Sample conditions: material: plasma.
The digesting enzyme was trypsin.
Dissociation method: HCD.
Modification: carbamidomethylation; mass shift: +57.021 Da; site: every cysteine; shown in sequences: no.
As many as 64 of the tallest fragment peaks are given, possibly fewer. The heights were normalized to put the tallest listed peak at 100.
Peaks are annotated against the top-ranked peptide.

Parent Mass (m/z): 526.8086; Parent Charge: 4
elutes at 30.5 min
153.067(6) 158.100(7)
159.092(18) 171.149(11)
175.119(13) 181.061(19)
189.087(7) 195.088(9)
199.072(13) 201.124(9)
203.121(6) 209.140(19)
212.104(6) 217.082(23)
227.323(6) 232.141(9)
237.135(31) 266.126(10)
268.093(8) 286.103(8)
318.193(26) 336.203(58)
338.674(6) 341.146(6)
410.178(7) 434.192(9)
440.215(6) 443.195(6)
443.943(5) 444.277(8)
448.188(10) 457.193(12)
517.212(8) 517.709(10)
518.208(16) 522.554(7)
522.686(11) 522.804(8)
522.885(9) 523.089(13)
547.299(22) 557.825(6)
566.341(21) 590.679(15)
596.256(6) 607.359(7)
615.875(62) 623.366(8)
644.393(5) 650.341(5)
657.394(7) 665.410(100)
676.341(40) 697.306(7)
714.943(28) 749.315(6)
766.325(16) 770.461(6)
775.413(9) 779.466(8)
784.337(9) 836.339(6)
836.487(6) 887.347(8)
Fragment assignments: y1 = 175.119, y2 = 232.141, y9^2+ = 566.341, y10^2+ = 615.875, y11^2+ = 665.410, y11^3+ = 443.943, y12^2+ = 714.943, y13^2+ = 779.466, y14^2+ = 836.487, y16^3+ = 623.366, b2 = 237.135, b3 = 336.203, b5 = 547.299, b6 = 676.341, b6^2+ = 338.674, b7 = 775.413, y9-NH3^2+ = 557.825, y10-NH3^2+ = 607.359, y13-H2O^2+ = 770.461, b3-H2O = 318.193, a2 = 209.140, precursor-NH3^4+ = 522.554, PN internal = 212.104, PNE internal = 341.146, VPNE internal = 440.215, y11^3+ iso1 = 444.277, precursor-NH3^4+ iso1 = 522.804
Leading candidate: HVVPNEVVVQRLFQVKGR
Probability correct: 99%
Calculated mass: 2103.2065 Da; Explained intensity: 59%; Backbone bonds with an ion: 10 of 17; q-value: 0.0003; Observed mass: 2103.205 Da; Order taken from the database: H1-V2, Q10-K16